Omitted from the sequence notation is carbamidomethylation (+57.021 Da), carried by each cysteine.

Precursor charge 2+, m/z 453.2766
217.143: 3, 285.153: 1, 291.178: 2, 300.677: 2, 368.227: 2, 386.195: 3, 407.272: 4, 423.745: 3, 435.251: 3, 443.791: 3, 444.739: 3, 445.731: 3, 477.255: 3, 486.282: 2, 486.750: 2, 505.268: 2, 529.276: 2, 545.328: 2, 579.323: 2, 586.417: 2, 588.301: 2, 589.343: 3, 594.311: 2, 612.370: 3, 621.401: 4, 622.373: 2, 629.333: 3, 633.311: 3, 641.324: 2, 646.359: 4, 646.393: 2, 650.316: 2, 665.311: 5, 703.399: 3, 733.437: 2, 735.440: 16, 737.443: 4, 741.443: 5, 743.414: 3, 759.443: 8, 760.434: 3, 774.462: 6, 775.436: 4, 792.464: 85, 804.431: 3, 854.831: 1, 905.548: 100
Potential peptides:
* IGNK[+86.0368]FLK, 85%
Modified residues: hydroxyisobutyrylation on K4
Cleavages seen: 6 of 6
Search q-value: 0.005
Source protein: UDP-glucose 6-dehydrogenase (Ugdh, O70475)
Position in protein: 261-267
Taxon: Mus musculus
Measured neutral mass: 904.539 Da
Annotation:
905.548  precursor
792.464  y6
735.440  y5
759.443  b6
741.443  b6-H2O
646.359  b5
621.401  y4
775.436  y6-NH3
407.272  y3
629.333  b5-NH3
368.227  y5²⁺
285.153  b3

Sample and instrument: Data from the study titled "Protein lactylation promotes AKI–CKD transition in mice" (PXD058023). Sample source (organism): Mus musculus. Sample conditions: material: kidney. The sample was digested using trypsin. Instrument for these spectra: timsTOF Pro. Fragments with a clear isotope pattern were recalculated as singly charged ions.